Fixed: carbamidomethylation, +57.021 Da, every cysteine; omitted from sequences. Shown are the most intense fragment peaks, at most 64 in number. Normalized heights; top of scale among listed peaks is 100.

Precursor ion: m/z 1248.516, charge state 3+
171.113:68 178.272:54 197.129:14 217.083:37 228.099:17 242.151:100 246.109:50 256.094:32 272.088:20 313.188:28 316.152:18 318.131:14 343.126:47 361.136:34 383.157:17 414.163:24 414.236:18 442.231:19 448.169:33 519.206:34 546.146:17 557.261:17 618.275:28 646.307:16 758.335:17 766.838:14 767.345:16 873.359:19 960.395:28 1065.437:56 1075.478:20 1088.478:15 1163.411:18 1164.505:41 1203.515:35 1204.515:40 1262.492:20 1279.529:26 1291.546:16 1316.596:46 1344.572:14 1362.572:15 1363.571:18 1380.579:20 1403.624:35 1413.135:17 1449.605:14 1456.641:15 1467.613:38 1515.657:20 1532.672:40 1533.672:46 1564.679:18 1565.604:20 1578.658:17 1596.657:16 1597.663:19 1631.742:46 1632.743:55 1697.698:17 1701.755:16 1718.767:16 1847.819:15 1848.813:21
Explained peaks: 242.151 = b_3 | 171.113 = b_2 | 1065.437 = y_11-98 | 1632.743 = b_17+i | 246.109 = y_3-98 | 1533.672 = b_16+i | 1316.596 = b_14 | 1631.742 = b_17 | 1164.505 = y_12-98 | 1204.515 = b_13+i | 1532.672 = b_16 | 1467.613 = y_15-98 | 217.083 = internal SE | 1203.515 = b_13 | 1403.624 = b_15 | 519.206 = y_6-98 | 361.136 = y_4-98 | 448.169 = y_5-98 | 313.188 = b_4 | 960.395 = b_11 | 1279.529 = y_13-98 | 1848.813 = b_19+i | 1262.492 = y_12 | 1380.579 = y_14-98 | 1565.604 = y_15 | 1515.657 = b_16-17 | 442.231 = b_5 | 1597.663 = y_16-98+i | 873.359 = b_10 | 316.152 = internal DLS | 414.236 = a_5 | 1163.411 = y_11 | 557.261 = b_6 | 1697.698 = y_17-98 | 546.146 = y_5 | 758.335 = b_9 | 1596.657 = y_16-98 | 767.345 = b_16^2+i | 1718.767 = b_18 | 1701.755 = b_18-17 | 1847.819 = b_19 | 1088.478 = b_12 | 318.131 = internal SET | 766.838 = b_16^2
Peptide: GLAAEDSGGDSKDLSEVSETTESTDVKDSSEASDS(ph)AS [80%]; GLAAEDSGGDSKDLSEVSETTESTDVKDSSEAS(ph)DSAS [10%]
Neutral mass: 3742.526 Da

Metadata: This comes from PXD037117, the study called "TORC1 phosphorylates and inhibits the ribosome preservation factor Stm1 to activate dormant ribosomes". Species in the dataset: Saccharomyces cerevisiae and Homo sapiens. Experimental condition: extract: phosphopeptides (Fe(III)-IMAC enrichment). These spectra were measured on Orbitrap Fusion Lumos.